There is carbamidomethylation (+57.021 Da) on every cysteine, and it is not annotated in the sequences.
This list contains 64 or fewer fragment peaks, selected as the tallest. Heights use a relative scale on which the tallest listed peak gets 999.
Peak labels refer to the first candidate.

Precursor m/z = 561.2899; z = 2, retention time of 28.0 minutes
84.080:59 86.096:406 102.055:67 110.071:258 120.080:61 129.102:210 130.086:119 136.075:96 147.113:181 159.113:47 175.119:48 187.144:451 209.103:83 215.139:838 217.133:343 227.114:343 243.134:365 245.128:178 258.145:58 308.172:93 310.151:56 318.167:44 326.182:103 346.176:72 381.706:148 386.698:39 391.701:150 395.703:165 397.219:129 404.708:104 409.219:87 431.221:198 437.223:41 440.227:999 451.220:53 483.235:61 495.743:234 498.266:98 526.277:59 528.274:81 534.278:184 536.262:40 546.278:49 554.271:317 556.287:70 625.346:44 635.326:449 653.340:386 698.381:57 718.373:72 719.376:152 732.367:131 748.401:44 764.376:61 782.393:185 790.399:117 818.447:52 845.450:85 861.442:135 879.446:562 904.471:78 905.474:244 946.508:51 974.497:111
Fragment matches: 227.11 -> y2, 326.18 -> y3, 397.22 -> y4, 534.28 -> y5, 635.33 -> y6, 318.17 -> y6^2, 782.39 -> y7, 391.70 -> y7^2, 879.45 -> y8, 440.23 -> y8^2, 243.13 -> b2, 209.10 -> y2-18, 308.17 -> y3-18, 764.38 -> y7-18, 861.44 -> y8-18, 431.22 -> y8-18^2, 495.74 -> y9-18^2, 215.14 -> a2, 217.13 -> internal PF-28, 245.13 -> internal PF, 310.15 -> internal THA, 346.18 -> internal PFT, 409.22 -> internal THAV, 483.24 -> internal PFTH, 554.27 -> internal PFTHA, 653.34 -> internal PFTHAV, 86.10 -> Imm-L/I, 102.06 -> Imm-E, 110.07 -> Imm-H, 120.08 -> Imm-F
Match: IEPFTHAVHA [confident, 99%]
Matched intensity: 68%; Precursor neutral mass: 1120.565 Da; Order not shown by the fragments: I1-E2, H9-A10

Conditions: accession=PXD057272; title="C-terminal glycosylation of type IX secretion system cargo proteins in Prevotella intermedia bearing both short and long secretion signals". The sample was sourced from Prevotella intermedia ATCC 25611 = DSM 20706. Conditions of this sample: strain: ATCC 25611; medium: brain-heart infusion and tryptic soy broth with hemin, vitamin K and cysteine; time: 24 h growth. Cleaved with trypsin. Instrument for these spectra: Orbitrap Fusion Lumos.